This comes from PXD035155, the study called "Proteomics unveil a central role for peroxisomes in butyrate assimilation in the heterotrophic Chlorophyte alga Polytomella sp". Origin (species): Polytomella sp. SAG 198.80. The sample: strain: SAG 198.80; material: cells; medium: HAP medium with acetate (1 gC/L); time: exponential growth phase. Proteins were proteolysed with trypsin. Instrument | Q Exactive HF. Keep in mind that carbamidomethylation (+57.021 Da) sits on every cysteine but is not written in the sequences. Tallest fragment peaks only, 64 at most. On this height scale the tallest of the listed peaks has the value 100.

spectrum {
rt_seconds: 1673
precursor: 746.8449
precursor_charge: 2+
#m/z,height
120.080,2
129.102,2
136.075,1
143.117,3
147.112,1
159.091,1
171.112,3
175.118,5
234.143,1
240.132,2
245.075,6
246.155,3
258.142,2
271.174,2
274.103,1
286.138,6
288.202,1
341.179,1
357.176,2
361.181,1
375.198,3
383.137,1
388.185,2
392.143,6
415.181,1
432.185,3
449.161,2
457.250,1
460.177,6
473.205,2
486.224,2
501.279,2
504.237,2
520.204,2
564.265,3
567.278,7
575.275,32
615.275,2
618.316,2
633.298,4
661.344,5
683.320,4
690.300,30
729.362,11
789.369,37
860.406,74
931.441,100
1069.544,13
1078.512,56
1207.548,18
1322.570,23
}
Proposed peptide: GIDEFAAVDAEEAR
Probability: 99%
Not ruled out: none found
Modified residues: none; Calculated mass: 1491.6842 Da; Share of listed intensity explained: 83%; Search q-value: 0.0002; Source protein: Methionine synthase (PPAR00522_LOCUS3576, A0A7S0UST1); Position in protein: 92-105; Neutral mass: 1491.675 Da
Ions assigned:
931.441: y9+
860.406: y8+
1078.512: y10+
789.369: y7+
575.275: y5+
690.300: y6+
1322.570: y12+
1207.548: y11+
286.138: b3+
245.075: int. DE
392.143: int. DEF
175.118: y1+
143.117: a2+
375.198: y3+
246.155: y2+
171.112: b2+
357.176: int. AAVD
615.275: b6-H2O+
120.080: Imm-F
504.237: y4+
486.224: y4-H2O+
258.142: a3+
415.181: b4+